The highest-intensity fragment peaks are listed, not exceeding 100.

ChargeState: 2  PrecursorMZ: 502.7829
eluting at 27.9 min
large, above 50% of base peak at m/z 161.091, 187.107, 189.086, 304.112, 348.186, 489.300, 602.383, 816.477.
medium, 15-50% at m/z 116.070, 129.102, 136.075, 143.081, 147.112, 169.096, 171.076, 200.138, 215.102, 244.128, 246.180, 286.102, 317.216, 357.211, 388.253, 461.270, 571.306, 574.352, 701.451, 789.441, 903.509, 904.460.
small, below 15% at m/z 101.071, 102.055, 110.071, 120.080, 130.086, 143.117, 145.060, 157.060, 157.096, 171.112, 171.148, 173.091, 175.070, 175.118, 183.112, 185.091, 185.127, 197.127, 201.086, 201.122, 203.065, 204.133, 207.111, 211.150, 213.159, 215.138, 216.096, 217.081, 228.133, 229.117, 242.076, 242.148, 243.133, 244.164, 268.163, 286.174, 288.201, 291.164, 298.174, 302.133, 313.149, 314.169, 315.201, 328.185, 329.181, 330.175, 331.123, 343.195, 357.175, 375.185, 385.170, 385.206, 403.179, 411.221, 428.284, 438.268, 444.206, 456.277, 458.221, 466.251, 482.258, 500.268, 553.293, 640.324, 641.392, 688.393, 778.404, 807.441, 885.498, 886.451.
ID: TSDVLTAAVK, 0.99
Molecular formula: C43H77N11O16 | Monoisotopic mass: 1003.5550 Da | Error: -3.7 ppm | Share of listed intensity explained: 60% | Backbone bonds with an ion: 9 of 9 | Order not fixed by the main ion series: none
Marked peaks: 129.102 is y1-H2O | 130.086 is y1-NH3 | 143.081 is int. AA | 143.117 is int. AV-CO | 147.112 is y1 | 161.091 is a2 | 171.076 is b2-H2O | 171.112 is int. AV | 173.091 is int. TA | 175.070 is int. SD-CO | 187.107 is int. DV-CO | 189.086 is b2 | 197.127 is int. LT-H2O | 203.065 is int. SD | 213.159 is int. VL | 215.102 is int. DV | 215.138 is int. LT | 242.148 is int. AAV | 244.128 is int. TAA | 246.180 is y2 | 268.163 is int. LTA-H2O | 286.102 is b3-H2O | 286.174 is int. LTA | 302.133 is int. SDV | 304.112 is b3 | 317.216 is y3 | 328.185 is int. DVL | 343.195 is int. TAAV | 357.211 is int. LTAA | 375.185 is a4 | 385.170 is b4-H2O | 388.253 is y4 | 403.179 is b4 | 489.300 is y5 | 602.383 is y6 | 701.451 is y7 | 816.477 is y8 | 885.498 is y9-H2O | 903.509 is y9

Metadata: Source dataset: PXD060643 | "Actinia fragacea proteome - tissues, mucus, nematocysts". Sampled organism(s): Actinia fragacea. Recorded for this sample: extract: SDT buffer protein extract, trypsin digest. Protease used: trypsin. Spectra were recorded on Q Exactive HF using HCD fragmentation.